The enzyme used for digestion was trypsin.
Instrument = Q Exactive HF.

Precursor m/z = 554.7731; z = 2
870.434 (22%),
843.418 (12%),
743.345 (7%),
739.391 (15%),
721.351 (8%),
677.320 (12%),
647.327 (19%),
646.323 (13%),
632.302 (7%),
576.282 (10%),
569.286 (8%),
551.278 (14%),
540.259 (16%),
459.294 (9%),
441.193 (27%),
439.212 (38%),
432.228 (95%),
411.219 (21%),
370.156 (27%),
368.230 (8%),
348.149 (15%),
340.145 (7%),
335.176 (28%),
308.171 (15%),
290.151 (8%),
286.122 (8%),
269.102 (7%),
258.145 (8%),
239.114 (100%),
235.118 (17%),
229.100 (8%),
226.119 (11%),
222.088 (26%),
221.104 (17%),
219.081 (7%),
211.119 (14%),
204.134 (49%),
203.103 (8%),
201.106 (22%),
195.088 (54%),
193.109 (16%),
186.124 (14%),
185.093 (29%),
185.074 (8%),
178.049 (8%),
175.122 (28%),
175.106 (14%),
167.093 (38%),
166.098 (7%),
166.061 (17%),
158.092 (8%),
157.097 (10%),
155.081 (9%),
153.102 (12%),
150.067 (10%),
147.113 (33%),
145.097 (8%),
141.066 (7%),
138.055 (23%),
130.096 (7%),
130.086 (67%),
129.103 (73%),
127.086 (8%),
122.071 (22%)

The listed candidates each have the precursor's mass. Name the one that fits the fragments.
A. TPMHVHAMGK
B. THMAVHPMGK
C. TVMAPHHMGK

THMAVHPMGK, choice B.

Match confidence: almost certain
Peak annotations: y1 +K = 147.113; y2 +G = 204.134; y3 +M = 335.176; y4 +P = 432.228; y5 +H = 569.286; y7 +AV = 739.391; y8 +M = 870.434; b2 +TH = 239.114; b3 +M = 370.156; b4 +A = 441.193; b5 +V = 540.259; b6 +H = 677.320; y1-18 = 129.103; y1-17 = 130.086; y2-18 = 186.124; b2-18 = 221.104; a2 = 211.119; internal PM-28 = 201.106; internal PM = 229.100; internal HP = 235.118; internal PMG = 286.122; internal AVH = 308.171; internal HMA = 340.145; internal HMAV = 439.212